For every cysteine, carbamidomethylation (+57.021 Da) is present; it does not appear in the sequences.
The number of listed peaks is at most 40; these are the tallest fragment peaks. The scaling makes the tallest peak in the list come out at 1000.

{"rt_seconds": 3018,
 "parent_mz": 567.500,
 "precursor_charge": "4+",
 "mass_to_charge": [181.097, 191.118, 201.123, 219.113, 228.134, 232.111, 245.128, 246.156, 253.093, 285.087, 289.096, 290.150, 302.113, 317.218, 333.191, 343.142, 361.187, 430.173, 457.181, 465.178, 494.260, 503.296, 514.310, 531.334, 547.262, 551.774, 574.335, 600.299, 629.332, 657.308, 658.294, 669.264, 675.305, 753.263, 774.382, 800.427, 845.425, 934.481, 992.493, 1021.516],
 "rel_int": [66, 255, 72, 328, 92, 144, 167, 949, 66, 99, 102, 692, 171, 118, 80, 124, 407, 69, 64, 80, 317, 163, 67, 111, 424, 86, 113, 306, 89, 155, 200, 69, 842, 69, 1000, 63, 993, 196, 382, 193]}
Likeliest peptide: WDYCQWEPDGFHDTVRR 90%
Molecular formula: C101H135N29O30S
Monoisotopic mass: 2265.9650 Da
Matched intensity: 13%
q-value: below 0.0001
Source protein: Uncharacterized protein (LMXM_36_2550, E9AT32)
Protein positions: 159-175
Precursor neutral mass: 2265.971 Da
Peak annotations: 302.113 [b(2)], 465.178 [b(3)], 494.260 [y(8)^2+], 514.310 [y(4)-NH3], 531.334 [y(4)], 551.774 [y(9)^2+], 600.299 [y(10)^2+], 629.332 [y(5)-NH3], 753.263 [b(5)]
Likely also present: AAFAVQWDAR/2 at m/z 567.79, with 246.156 [y(2)], 290.150 [b(3)], 361.187 [b(4)], 547.262 [y(4)], 845.425 [y(7)], 992.493 [y(8)]

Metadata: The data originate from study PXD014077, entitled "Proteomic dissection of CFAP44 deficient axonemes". The specimen is from Leishmania mexicana MHOM/GT/2001/U1103. Experimental condition: strain: MHOM/GT/2001/U1103 Cas9 T7; material: flagellar skeletons (axonemes) of promastigotes; genotype: parental (Cas9 T7); extract: detergent- and salt-insoluble flagellar skeleton fraction. The proteins underwent trypsin digestion. Precursors were fragmented using HCD; instrument: Q Exactive.